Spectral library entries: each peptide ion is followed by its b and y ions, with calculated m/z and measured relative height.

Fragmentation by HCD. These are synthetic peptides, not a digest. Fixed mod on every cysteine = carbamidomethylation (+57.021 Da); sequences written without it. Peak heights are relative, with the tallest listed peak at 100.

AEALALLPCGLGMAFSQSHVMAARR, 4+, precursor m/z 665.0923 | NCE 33
> 175.119 8 <y1>
> 201.087 33 <b2>
> 272.124 34 <b3>
> 385.208 11 <b4>
> 430.556 2 <y11 3+>
> 456.245 18 <b5>
> 464.251 2 <y8 2+>
> 528.280 3 <y9 2+>
> 569.329 21 <b6>
> 571.796 9 <y10 2+>
> 604.335 2 <y5>
> 626.968 3 <y17 3+>
> 645.330 23 <y11 2+>
> 659.319 100 <y18 3+>
> 680.849 31 <y12 2+>
> 682.413 6 <b7>
> 697.013 15 <y19 3+>
> 703.403 2 <y6>
> 746.369 14 <y13 2+>
> 774.880 70 <y14 2+>
> 831.422 12 <y15 2+>
> 840.462 2 <y7>
> 859.932 50 <y16 2+>
> 939.948 30 <y17 2+>
> 988.474 75 <y18 2+>
> 996.518 3 <b10>
> 1045.016 6 <y19 2+>

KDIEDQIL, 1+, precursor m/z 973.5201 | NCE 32
> 244.129 35 <b2>
> 357.213 54 <b3>
> 486.256 50 <b4>
> 601.283 100 <b5>
> 729.341 86 <b6>
> 842.425 100 <b7>

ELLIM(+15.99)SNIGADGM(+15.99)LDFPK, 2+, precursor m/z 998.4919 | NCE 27
> 147.113 4 <y1>
> 243.134 39 <b2>
> 244.166 38 <y2>
> 356.218 55 <b3>
> 391.234 21 <y3>
> 469.302 12 <b4>
> 506.261 11 <y4>
> 590.289 5 <y11 2+>
> 616.337 10 <b5>
> 619.345 6 <y5>
> 703.370 6 <b6>
> 764.345 6 <y14 2+>
> 817.412 8 <b7>
> 820.887 11 <y15 2+>
> 823.402 17 <y7>
> 877.429 2 <y16 2+>
> 930.496 11 <b8>
> 938.429 18 <y8>
> 1009.466 15 <y9>
> 1066.487 100 <y10>
> 1173.582 1 <b11>
> 1179.571 23 <y11>
> 1230.604 2 <b12>
> 1293.614 20 <y12>
> 1380.646 38 <y13>
> 1527.682 24 <y14>
> 1640.766 6 <y15>
> 1753.850 1 <y16>

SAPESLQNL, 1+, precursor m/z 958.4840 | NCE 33
> 132.102 21 <y1>
> 159.076 6 <b2>
> 246.145 28 <y2>
> 256.129 16 <b3>
> 374.203 50 <y3>
> 385.172 27 <b4>
> 472.204 25 <b5>
> 487.287 9 <y4>
> 574.320 7 <y5>
> 585.288 27 <b6>
> 713.346 14 <b7>
> 800.415 100 <y7>
> 827.389 4 <b8>

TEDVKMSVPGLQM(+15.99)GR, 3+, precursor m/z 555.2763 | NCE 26
> 175.119 2 <y1>
> 231.098 8 <b2>
> 232.140 1 <y2>
> 254.121 1 <y4 2+>
> 310.663 2 <y5 2+>
> 346.124 4 <b3>
> 379.176 4 <y3>
> 387.700 100 <y7 2+>
> 396.184 1 <b7 2+>
> 445.193 3 <b4>
> 507.234 9 <y4>
> 573.288 1 <b5>
> 610.318 2 <y11 2+>
> 620.318 4 <y5>
> 659.852 1 <y12 2+>
> 677.340 14 <y6>
> 704.328 3 <b6>
> 717.366 9 <y13 2+>
> 774.393 32 <y7>
> 781.887 2 <y14 2+>
> 791.360 8 <b7>
> 890.429 15 <b8>
> 960.493 1 <y9>
> 1044.503 2 <b10>

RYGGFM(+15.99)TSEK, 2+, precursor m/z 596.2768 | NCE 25
> 147.113 98 <y1>
> 276.155 39 <y2>
> 320.172 7 <b2>
> 363.187 33 <y3>
> 364.663 14 <b6 2+>
> 377.193 3 <b3>
> 415.187 13 <b7 2+>
> 434.215 3 <b4>
> 458.703 5 <b8 2+>
> 464.235 24 <y4>
> 523.224 6 <b9 2+>
> 581.283 23 <b5>
> 611.271 4 <y5>
> 728.318 30 <b6>
> 829.366 32 <b7>
> 872.382 6 <y8>
> 916.398 41 <b8>
> 1035.445 17 <y9>
> 1045.441 100 <b9>

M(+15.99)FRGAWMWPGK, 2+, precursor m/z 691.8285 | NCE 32
> 147.113 24 <y1>
> 204.134 17 <y2>
> 301.187 100 <y3>
> 448.699 2 <b7 2+>
> 487.266 9 <y4>
> 541.739 2 <b8 2+>
> 618.307 2 <y5>
> 618.311 2 <y10 2+>
> 765.350 9 <b6>
> 804.386 4 <y6>
> 896.391 28 <b7>
> 1082.470 35 <b8>